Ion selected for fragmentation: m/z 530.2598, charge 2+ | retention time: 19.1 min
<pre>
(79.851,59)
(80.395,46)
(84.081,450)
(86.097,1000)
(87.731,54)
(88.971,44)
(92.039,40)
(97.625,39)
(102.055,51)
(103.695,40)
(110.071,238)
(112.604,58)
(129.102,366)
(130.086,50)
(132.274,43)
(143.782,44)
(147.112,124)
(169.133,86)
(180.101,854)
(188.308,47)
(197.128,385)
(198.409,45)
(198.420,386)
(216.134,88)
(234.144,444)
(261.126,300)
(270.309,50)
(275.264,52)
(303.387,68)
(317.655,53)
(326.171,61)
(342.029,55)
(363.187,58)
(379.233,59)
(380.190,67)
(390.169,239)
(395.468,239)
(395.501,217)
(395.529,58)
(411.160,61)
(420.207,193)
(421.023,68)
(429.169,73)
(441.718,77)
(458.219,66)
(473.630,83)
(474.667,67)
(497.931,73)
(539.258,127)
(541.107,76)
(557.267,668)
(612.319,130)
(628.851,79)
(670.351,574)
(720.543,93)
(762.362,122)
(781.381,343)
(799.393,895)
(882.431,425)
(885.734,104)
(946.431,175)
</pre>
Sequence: LM(ox)ELHGESK
Match confidence: firm, 99%
Competing matches: none close
Modified residues: oxidation on M2
Formula: C44H74N12O16S
Precursor error: -1.5 ppm
Bonds covered: 8 of 8
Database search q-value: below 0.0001
Protein match: Small ribosomal subunit protein eS1 (G4M051)
Residues: 229-237
Species: Schistosoma mansoni
Precursor neutral mass: 1058.505 Da
Assigned peaks: 147.11 = y1, 234.14 = y2, 363.19 = y3, 420.21 = y4, 557.27 = y5, 670.35 = y6, 799.39 = y7, 946.43 = y8, 261.13 = b2, 390.17 = b3, 129.10 = y1-H2O, 130.09 = y1-NH3, 216.13 = y2-H2O, 539.26 = y5-H2O, 781.38 = y7-H2O, 882.43 = y8-CH4SO, 197.13 = b2-CH4SO, 326.17 = b3-CH4SO, 380.19 = int(ELH), 411.16 = int(HGES), 84.08 = immonium K-NH3, 86.10 = immonium L/I, 102.06 = immonium E, 110.07 = immonium H

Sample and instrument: The sample was prepared from Schistosoma mansoni. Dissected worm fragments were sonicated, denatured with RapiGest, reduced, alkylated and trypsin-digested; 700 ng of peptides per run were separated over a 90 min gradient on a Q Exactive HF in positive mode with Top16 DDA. Proteins were digested with trypsin. Spectra were acquired on Q Exactive HF.